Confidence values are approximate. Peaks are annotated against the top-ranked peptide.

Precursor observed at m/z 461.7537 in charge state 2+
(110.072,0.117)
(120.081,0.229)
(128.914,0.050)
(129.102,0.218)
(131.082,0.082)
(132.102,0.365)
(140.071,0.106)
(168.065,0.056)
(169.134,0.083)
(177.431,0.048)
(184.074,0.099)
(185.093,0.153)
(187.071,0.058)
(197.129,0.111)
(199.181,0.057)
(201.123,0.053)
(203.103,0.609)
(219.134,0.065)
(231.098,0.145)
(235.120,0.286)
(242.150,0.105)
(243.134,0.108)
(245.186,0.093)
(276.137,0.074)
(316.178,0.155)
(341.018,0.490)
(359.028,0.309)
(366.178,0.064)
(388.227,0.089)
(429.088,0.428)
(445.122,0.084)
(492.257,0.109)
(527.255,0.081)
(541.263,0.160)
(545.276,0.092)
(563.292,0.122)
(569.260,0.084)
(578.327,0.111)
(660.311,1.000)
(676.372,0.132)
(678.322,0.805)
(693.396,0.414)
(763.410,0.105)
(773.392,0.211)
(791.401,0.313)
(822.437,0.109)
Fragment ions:
132.102: y1
245.186: y2
235.120: b2
492.257: b5
563.292: b6
678.322: b7
791.401: b8
316.178: b3-H2O
660.311: b7-H2O
773.392: b8-H2O
763.410: a8
169.134: internal PV-CO
187.071: internal AD
197.129: internal PV
541.263: internal PVASAD
110.072: Imm-H
Putative peptide: HPVASADLL
Assignment confidence: 98%
Alternatives: none
PTMs: none | Formula: C41H67N11O13 | Theoretical neutral mass: 921.4920 Da | Share of listed intensity explained: 46% | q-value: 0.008 | Taxon: Homo sapiens | Residues the ladder does not order: H1-P2, V3-S5

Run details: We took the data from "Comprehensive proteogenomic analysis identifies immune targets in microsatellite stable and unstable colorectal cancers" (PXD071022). Sample source (organism): Homo sapiens. Recorded for this sample: material: primary tumor tissue (large intestine); clinical group: colorectal adenocarcinoma; extract: HLA class I peptides (W6/32 immunoprecipitation). Keep in mind that nobody digested this sample with a protease before measuring it. The measurements were made on Orbitrap Ascend.